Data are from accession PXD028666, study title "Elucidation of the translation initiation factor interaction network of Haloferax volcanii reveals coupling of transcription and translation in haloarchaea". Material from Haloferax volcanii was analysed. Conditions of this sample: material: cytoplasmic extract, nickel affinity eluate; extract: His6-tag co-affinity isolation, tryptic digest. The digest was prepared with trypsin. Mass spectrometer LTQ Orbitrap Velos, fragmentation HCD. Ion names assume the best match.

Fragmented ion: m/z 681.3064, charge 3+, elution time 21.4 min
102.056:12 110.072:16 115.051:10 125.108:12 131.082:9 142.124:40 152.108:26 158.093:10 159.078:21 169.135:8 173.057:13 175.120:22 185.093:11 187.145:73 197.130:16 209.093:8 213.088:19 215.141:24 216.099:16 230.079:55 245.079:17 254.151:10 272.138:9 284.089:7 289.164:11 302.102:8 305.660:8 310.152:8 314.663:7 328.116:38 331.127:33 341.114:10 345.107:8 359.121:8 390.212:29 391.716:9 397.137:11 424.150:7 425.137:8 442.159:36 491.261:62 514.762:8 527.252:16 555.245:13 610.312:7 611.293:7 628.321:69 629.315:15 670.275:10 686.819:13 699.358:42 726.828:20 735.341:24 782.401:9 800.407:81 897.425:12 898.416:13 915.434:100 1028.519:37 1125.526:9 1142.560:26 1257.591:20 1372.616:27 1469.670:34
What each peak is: y1+ +R at 175.120, y2+ +N at 289.164, y3+ +T at 390.212, y4+ +T at 491.261, y5+ +H at 628.321, y5++ at 314.663, y6+ +A at 699.358, y7+ +T at 800.407, y8+ +D at 915.434, y9+ +L at 1028.519, y9++ at 514.762, y10+ +N at 1142.560, y11+ +D at 1257.591, y12+ +D at 1372.616, y12++ at 686.819, y13+ +P at 1469.670, y13++ at 735.341, b2+ +LT at 215.141, y1-NH3+ at 158.093, y2-NH3+ at 272.138, y5-H2O+ at 610.312, y5-NH3+ at 611.293, y5-H2O++ at 305.660, y7-H2O+ at 782.401, y8-H2O+ at 897.425, y10-NH3+ at 1125.526, y13-NH3++ at 726.828, b2-H2O+ at 197.130, b3-H2O+ at 254.151, b6-H2O+ at 555.245, a2+ at 187.145, int GG at 115.051, int TG-CO at 131.082, int TG at 159.078, int GD at 173.057, int PD-CO at 185.093, int PD at 213.088, int TN at 216.099, int DN at 230.079, int DE at 245.079, int GDE-H2O at 284.089, int GDE at 302.102, int TAH at 310.152, int PDD at 328.116, int TGGD at 331.127, int DDN at 345.107, int GGDE at 359.121, int PDDN at 442.159, int PDDNLD at 670.275, imm. E at 102.056, imm. H at 110.072
Plausible peptides: {"LTGGDEPDDNLDTAHTTNR": "confident, 99%"}
Elemental formula: C81H128N26O36
Precursor mass error: -0.5 ppm
Matched intensity: 87%
Bonds covered: 14 of 18
Protein: Tubulin-like protein CetZ1 (cetZ1, D4GVD7)
Position in protein: 252-270
Measured neutral mass: 2040.897 Da